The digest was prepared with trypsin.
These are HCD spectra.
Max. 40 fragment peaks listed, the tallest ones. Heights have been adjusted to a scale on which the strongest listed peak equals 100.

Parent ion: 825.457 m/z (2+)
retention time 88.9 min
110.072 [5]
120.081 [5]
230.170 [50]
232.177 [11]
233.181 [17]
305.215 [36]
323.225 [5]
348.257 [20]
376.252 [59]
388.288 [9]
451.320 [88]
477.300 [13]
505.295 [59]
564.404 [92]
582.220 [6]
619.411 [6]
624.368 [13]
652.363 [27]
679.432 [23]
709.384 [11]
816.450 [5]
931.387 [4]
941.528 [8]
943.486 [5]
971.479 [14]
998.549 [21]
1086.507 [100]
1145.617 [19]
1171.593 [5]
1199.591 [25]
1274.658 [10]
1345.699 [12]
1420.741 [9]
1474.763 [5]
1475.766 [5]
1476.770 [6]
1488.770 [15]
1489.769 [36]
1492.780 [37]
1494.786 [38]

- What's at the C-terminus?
  Lysine [K].

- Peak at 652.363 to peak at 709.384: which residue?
  That is a gap of 57.021, so it matches glycine (G) (residue mass 57.021).

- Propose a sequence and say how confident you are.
  [+304.2071]-AEFGDFDIK[+304.2071] (prob. 99%)

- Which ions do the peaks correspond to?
  120.081	Imm-F
305.215	tag ion
348.257	a1+
376.252	b1+
451.320	y1+
477.300	a2+
505.295	b2+
564.404	y2+
624.368	a3+
652.363	b3+
679.432	y3+
709.384	b4+
816.450	precursor-H2O++
941.528	y5+
943.486	a6+
971.479	b6+
998.549	y6+
1086.507	b7+
1145.617	y7+
1171.593	a8+
1199.591	b8+
1274.658	y8+

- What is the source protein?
  PHD finger protein 6 (PHF6, Q8IWS0, Homo sapiens), residues 258 to 266.

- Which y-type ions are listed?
  y1, y2, y3, y5, y6, y7 and y8.

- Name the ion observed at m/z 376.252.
  The ion observed at m/z 376.252 is b1+. It represents the first residue (A), charge 1+.

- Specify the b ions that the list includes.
  b1, b2, b3, b4, b6, b7 and b8.